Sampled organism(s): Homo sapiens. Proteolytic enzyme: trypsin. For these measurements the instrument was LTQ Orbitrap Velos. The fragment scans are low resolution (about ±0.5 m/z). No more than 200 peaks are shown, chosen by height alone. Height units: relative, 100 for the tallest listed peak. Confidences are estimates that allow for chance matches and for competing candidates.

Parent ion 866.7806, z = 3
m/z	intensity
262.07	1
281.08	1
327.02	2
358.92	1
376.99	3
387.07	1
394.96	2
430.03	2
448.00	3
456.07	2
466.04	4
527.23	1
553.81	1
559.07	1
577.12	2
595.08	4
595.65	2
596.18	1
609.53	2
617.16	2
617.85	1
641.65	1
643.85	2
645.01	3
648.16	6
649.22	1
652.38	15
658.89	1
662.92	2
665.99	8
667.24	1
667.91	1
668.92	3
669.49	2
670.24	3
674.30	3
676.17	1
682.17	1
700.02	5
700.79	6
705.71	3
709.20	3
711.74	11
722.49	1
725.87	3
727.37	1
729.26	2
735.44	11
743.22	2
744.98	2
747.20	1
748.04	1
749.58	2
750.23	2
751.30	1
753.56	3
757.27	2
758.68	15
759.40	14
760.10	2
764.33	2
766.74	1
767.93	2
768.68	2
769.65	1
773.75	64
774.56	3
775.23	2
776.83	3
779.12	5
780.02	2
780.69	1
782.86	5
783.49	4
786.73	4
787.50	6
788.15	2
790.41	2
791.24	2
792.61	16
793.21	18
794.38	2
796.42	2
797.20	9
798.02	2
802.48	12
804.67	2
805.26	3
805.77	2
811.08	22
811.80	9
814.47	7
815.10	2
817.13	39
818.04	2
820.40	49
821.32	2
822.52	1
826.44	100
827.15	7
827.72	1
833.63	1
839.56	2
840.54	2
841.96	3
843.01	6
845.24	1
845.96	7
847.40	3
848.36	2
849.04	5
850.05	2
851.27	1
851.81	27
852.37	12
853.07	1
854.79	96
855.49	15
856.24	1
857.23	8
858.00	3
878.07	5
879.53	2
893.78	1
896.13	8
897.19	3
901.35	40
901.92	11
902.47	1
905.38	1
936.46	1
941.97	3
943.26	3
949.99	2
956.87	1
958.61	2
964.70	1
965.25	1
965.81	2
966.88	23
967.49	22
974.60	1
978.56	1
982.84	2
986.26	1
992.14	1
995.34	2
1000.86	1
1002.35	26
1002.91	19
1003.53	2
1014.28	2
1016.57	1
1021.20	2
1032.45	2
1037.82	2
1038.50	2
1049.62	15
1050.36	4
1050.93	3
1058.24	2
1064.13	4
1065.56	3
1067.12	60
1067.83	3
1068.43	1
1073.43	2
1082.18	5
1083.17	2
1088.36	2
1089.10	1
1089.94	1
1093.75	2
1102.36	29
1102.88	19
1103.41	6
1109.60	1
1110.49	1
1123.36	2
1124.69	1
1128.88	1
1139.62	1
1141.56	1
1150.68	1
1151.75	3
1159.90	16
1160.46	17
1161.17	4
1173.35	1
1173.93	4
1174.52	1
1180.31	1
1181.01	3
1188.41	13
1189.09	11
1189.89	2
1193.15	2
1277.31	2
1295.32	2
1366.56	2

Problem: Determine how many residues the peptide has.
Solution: It contains 25 residues.

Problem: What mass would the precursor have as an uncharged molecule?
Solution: 2597.320 Da; that is (m/z − 1.00728) times 3.

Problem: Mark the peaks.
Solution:
  466.04 y5
  595.08 y6
  665.99 y7
  797.20 y8
  896.13 y9
  670.24 b6
  855.49 b8
  759.40 b14^2
  802.48 b15^2
  851.81 b16^2
  901.35 b17^2
  966.88 b18^2
  1002.91 b19^2
  1067.12 b20^2
  711.74 b20^3
  1102.88 b21^2
  735.44 b21^3
  1160.46 b22^2
  1189.09 b23^2
  826.44 b24^3
  652.38 b12^2 or b6-H2O
  773.75 y15^2 or b22^3
  798.02 y8 isotope
  897.19 y9 isotope

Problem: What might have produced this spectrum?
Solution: TIDRLAGKPTHINVSVVMAEADGTC
Confidence: confident, 99%

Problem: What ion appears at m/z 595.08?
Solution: Peak m/z 595.08 -> y6: the last 6 residues (EADGTC), charge 1+.

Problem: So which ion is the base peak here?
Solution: m/z 826.44 corresponds to b24^3, i.e. the first 24 residues (TIDRLAGKPTHINVSVVMAEADGT), charge 3+.